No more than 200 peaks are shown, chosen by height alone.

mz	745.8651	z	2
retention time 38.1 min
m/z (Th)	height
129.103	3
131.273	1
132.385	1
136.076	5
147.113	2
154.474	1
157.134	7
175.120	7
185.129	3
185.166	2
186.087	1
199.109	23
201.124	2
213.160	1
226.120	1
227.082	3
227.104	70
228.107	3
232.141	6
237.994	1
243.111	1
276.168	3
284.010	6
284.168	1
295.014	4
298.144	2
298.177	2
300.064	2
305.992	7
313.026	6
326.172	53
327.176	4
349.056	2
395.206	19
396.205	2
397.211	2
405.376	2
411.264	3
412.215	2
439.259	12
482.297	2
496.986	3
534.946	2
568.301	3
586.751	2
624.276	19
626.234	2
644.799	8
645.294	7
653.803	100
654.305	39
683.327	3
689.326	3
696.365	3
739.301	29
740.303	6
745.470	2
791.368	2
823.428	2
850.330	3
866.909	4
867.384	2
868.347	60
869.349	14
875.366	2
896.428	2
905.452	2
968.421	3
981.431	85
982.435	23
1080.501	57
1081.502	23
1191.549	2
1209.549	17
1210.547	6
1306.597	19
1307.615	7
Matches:
- LAPEVLEDNDYGR 99%
PTMs: none | Molecular formula: C64H99N17O24 | Mass error: +7.2 ppm | Order not shown by the fragments: N9-D10
Marked peaks:
Y immonium: 136.076
a(2): 157.134
y(1): 175.120
b(2): 185.129
int(VL-CO): 185.166
int(PE-CO): 199.109
int(VL): 213.160
int(PE): 227.104
int(PE) 13C: 228.107
y(2): 232.141
int(APE): 298.144
int(PEV): 326.172
int(PEV) 13C: 327.176
y(3): 395.206
int(APEV): 397.211
int(PEVL): 439.259
int(PEVLE): 568.301
y(5): 624.276
y(11)-H2O 2+: 644.799
y(11)-H2O 2+ 13C: 645.294
y(11) 2+: 653.803
y(11) 2+ 13C: 654.305
int(PEVLED): 683.327
y(12) 2+: 689.326
y(6): 739.301
y(6) 13C: 740.303
y(7)-H2O: 850.330
y(7): 868.347
y(7) 13C: 869.349
y(8): 981.431
y(8) 13C: 982.435
y(9): 1080.501
y(9) 13C: 1081.502
y(10): 1209.549
y(10) 13C: 1210.547
y(11): 1306.597

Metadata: Sample origin: Homo sapiens. The data were collected using HCD fragmentation.